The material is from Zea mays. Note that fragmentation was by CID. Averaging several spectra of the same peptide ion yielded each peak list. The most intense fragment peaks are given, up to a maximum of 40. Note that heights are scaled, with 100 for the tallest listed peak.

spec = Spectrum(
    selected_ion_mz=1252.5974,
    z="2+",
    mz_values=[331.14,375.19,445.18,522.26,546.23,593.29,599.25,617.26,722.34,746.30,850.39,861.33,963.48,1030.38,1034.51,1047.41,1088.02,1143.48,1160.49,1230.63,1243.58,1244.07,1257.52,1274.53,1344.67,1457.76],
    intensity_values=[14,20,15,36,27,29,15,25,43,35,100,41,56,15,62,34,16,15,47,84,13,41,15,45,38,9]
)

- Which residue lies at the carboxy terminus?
  R, that is, arginine.

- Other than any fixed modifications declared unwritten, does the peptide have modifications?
  Yes, it has carbamidomethylation on C1.

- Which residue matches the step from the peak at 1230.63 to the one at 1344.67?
  A residue mass of 114.04, that of asparagine (N), matches the observed gap of 114.04.

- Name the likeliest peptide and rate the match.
  C[Carbamidomethyl]AVNTAEDWLNPVAIQEAFEAR
Certainty: 99%

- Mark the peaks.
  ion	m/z
b3	331.14
y3	375.19
b4	445.18
y4	522.26
b5	546.23
y5	593.29
b6-H2O	599.25
b6	617.26
y6	722.34
b7	746.30
y7	850.39
b8	861.33
y8	963.48
b9-NH3	1030.38
y9	1034.51
b9	1047.41
b10	1160.49
y11	1230.63
precursor-H2O++	1243.58
precursor-NH3++	1244.07
b11	1274.53
y12	1344.67
y13	1457.76

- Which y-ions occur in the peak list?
  y3, y4, y5, y6, y7, y8, y9, y11, y12 and y13.